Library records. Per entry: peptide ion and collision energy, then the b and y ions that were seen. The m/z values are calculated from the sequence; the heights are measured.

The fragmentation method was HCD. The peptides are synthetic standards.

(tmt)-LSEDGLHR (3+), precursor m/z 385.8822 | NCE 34
156.593 : 33 y2²⁺,
175.119 : 88 y1,
213.135 : 14 y3²⁺,
241.645 : 19 y4²⁺,
299.159 : 4 y5²⁺,
312.178 : 100 y2,
343.254 : 52 b1,
425.262 : 16 y3,
430.286 : 60 b2,
482.283 : 45 y4,
559.329 : 41 b3,
597.310 : 21 y5,
674.356 : 40 b4,
731.377 : 32 b5

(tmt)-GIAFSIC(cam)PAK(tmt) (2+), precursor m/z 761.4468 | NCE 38
287.192 : 41 b1,
376.276 : 57 y1,
400.276 : 55 b2,
447.313 : 9 y2,
471.313 : 61 b3,
544.366 : 100 y3,
618.381 : 39 b4,
704.396 : 60 y4,
705.413 : 63 b5,
817.480 : 14 y5,
818.497 : 26 b6,
904.512 : 26 y6,
978.528 : 29 b7,
1051.581 : 14 y7,
1122.618 : 13 y8,
1146.618 : 4 b9,
1235.702 : 2 y9

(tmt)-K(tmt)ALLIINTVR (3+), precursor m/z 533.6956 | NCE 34
175.119 : 100 y1,
274.187 : 7 y2,
294.218 : 27 b1²⁺,
329.736 : 48 b2²⁺,
358.227 : 3 y6²⁺,
375.235 : 4 y3,
386.278 : 97 b3²⁺,
442.820 : 98 b4²⁺,
471.311 : 4 y8²⁺,
489.278 : 16 y4,
499.362 : 100 b5²⁺,
555.904 : 58 b6²⁺,
587.428 : 3 b1,
602.362 : 28 y5,
612.926 : 60 b7²⁺,
663.450 : 38 b8²⁺,
715.446 : 28 y6,
828.530 : 28 y7,
941.614 : 6 y8,
997.717 : 3 b5,
1012.651 : 10 y9